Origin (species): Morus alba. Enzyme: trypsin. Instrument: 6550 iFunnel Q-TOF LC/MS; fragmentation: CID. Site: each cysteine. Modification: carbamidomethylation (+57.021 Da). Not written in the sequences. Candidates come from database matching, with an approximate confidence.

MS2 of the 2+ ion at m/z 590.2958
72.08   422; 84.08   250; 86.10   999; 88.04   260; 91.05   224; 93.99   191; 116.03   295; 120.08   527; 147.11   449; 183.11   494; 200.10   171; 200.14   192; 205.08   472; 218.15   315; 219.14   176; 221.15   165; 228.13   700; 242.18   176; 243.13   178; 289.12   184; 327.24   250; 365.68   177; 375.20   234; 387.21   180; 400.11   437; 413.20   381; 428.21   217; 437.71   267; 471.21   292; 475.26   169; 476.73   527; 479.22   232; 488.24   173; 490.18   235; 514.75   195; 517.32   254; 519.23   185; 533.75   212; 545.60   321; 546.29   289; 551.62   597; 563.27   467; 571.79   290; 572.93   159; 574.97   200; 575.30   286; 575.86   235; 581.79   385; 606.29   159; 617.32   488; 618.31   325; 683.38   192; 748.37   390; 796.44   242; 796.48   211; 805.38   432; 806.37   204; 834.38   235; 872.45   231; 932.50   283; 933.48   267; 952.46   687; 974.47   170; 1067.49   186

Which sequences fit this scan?
* LNFGMAAEQAK: 0.99

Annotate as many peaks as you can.
147.11 is y1, 218.15 is y2, 475.26 is y4, 546.29 is y5, 617.32 is y6, 748.37 is y7, 805.38 is y8, 952.46 is y9, 476.73 is y9^2+, 533.75 is y10^2+, 228.13 is b2, 375.20 is b3, 563.27 is b5, 834.38 is b8, 365.68 is y7-H2O^2+, 200.14 is a2, 581.79 is precursor-NH3^2+, 86.10 is immonium L/I, 120.08 is immonium F

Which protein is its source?
Putative 3,4-dihydroxy-2-butanone kinase (L484_011342, W9R970, Morus notabilis), residues 74 to 84.

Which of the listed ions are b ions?
b2, b3, b5 and b8.

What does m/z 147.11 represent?
At m/z 147.11 the ion is y1, which denotes the last residue (K), charge 1+.

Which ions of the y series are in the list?
y1, y2, y4, y5, y6, y7, y8, y9 and y10.